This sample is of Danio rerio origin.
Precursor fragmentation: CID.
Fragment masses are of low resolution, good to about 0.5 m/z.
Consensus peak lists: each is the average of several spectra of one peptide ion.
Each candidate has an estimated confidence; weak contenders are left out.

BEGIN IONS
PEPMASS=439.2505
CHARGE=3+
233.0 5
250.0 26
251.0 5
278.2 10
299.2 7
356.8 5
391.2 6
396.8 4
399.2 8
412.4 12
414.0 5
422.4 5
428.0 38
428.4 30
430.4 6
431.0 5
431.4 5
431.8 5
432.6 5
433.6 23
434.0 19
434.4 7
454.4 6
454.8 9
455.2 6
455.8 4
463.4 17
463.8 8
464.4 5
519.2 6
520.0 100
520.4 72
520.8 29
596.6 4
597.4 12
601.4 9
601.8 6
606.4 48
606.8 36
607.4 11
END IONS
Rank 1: NYLQSLPQKPK
Probability correct: 99%
Calculated monoisotopic mass: 1314.7296 Da
Intensity explained: 38%
Stretches of unproven order: P7-K11
Peak annotations:
278.2,b2+
299.2,y5++
391.2,b3+
433.6,p-H2O+++
463.4,y8++
519.2,b4+
520.0,y9++
597.4,y5+
601.4,y10++
606.4,b5+